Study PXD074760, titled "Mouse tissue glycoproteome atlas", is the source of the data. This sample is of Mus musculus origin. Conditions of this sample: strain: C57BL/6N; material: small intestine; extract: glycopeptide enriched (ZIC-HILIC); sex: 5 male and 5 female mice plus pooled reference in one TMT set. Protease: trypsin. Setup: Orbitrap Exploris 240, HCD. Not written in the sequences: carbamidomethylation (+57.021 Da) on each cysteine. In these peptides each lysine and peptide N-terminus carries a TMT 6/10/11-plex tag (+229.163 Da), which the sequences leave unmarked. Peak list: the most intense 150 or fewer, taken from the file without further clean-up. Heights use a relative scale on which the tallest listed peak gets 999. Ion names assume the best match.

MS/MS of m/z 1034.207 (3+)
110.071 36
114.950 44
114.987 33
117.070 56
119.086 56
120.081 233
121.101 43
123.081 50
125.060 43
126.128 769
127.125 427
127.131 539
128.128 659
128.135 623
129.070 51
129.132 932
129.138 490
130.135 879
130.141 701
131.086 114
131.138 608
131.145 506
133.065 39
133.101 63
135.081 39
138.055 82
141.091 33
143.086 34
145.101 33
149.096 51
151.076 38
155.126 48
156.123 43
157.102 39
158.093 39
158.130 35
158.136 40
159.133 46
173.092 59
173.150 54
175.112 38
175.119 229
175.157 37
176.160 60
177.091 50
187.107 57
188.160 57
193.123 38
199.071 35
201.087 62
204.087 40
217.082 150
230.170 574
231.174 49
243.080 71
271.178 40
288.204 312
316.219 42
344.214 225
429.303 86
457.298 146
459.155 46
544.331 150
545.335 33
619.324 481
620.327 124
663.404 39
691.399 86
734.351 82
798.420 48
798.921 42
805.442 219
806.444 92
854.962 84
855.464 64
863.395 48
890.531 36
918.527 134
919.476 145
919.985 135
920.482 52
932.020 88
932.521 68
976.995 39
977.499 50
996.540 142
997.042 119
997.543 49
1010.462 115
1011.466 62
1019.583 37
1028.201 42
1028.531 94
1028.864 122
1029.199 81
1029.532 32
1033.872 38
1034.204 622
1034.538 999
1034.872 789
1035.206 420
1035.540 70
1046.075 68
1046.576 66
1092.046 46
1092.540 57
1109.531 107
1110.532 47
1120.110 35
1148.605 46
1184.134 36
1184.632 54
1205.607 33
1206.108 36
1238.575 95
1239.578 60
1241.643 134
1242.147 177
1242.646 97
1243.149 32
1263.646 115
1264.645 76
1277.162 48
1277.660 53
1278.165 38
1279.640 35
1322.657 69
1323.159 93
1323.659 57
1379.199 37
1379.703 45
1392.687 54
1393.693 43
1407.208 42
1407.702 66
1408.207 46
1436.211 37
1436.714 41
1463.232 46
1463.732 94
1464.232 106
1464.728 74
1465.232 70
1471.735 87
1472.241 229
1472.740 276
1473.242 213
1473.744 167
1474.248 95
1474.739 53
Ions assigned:
| m/z | ion |
|---|---|
| 1034.54 | precursor+++ isotope |
| 129.13 | reporter |
| 130.14 | reporter |
| 1034.87 | precursor+++ 2nd isotope |
| 126.13 | reporter |
| 130.14 | reporter |
| 128.13 | reporter |
| 128.14 | reporter |
| 1034.20 | precursor+++ |
| 131.14 | reporter |
| 230.17 | cleaved tag |
| 127.13 | reporter |
| 131.15 | reporter |
| 129.14 | reporter |
| 619.32 | y5+ |
| 127.13 | reporter |
| 1035.21 | precursor+++ 3rd isotope |
| 288.20 | y2+ |
| 120.08 | F immonium |
| 175.12 | y1+ |
| 344.21 | b1+ |
| 805.44 | b5+ |
| 1242.15 | b17++ isotope |
| 544.33 | b3+ |
| 457.30 | b2+ |
| 919.48 | y13++ |
| 996.54 | b13++ |
| 919.99 | y13++ isotope |
| 918.53 | b6+ |
| 1241.64 | b17++ |
| 620.33 | y5+ isotope |
| 1028.86 | precursor-NH3+++ isotope |
| 997.04 | b13++ isotope |
| 1263.65 | b9+ |
| 1010.46 | y8+ |
| 1109.53 | y9+ |
| 1242.65 | b17++ 2nd isotope |
| 1238.58 | y10+ |
| 1028.53 | precursor-NH3+++ |
| 1323.16 | y20++ isotope |
| 806.44 | b5+ isotope |
| 932.02 | b12++ |
| 691.40 | b4+ |
| 429.30 | a2+ |
| 854.96 | y12++ |
| 734.35 | y6+ |
| 1029.20 | precursor-NH3+++ 2nd isotope |
| 1264.65 | b9+ isotope |
| 1322.66 | y20++ |
| 1046.08 | b14++ |
| 932.52 | b12++ isotope |
| 1407.70 | b20++ isotope |
| 1046.58 | b14++ isotope |
| 855.46 | y12++ isotope |
| 1011.47 | y8+ isotope |
| 1239.58 | y10+ isotope |
| 1092.54 | y16++ isotope |
| 1323.66 | y20++ 2nd isotope |
| 1184.63 | b16++ isotope |
| 1392.69 | b10+ |
| 1277.66 | b18++ isotope |
| 920.48 | y13++ 2nd isotope |
| 977.50 | y14++ isotope |
| 997.54 | b13++ 2nd isotope |
| 231.17 | cleaved tag isotope |
| 863.40 | y7+ |
| 1277.16 | b18++ |
| 798.42 | y11++ |
| 1110.53 | y9+ isotope |
| 1408.21 | b20++ 2nd isotope |
| 1092.05 | y16++ |
| 1379.70 | y21++ isotope |
| 1393.69 | b10+ isotope |
| 316.22 | a1+ |
| 798.92 | y11++ isotope |
| 1407.21 | b20++ |
| 1028.20 | precursor-H2O+++ |
| 271.18 | y2-NH3+ |
| 977.00 | y14++ |
| 663.40 | a4+ |
| 158.09 | y1-NH3+ |
| 1278.17 | b18++ 2nd isotope |
| 1019.58 | b7+ |
| 1379.20 | y21++ |
| 890.53 | a6+ |
| 1184.13 | b16++ |
| 1206.11 | y18++ isotope |
| 545.34 | b3+ isotope |
| 1205.61 | y18++ |
| 1029.53 | precursor-NH3+++ 3rd isotope |
| 1243.15 | b17++ 3rd isotope |
Peptide call: NLSFNITEDELKEVFEDAMEIR
Match probability: 0.99
PTMs: only the fixed ones
Molecular formula: C131[13C]8H220N30[15N]2O45S
Matched intensity: 82%
Backbone bonds with an ion: 20 of 21
Protein match: Nucleolin (Ncl, P09405)
Residues: 401-422
Protein's organism: Mus musculus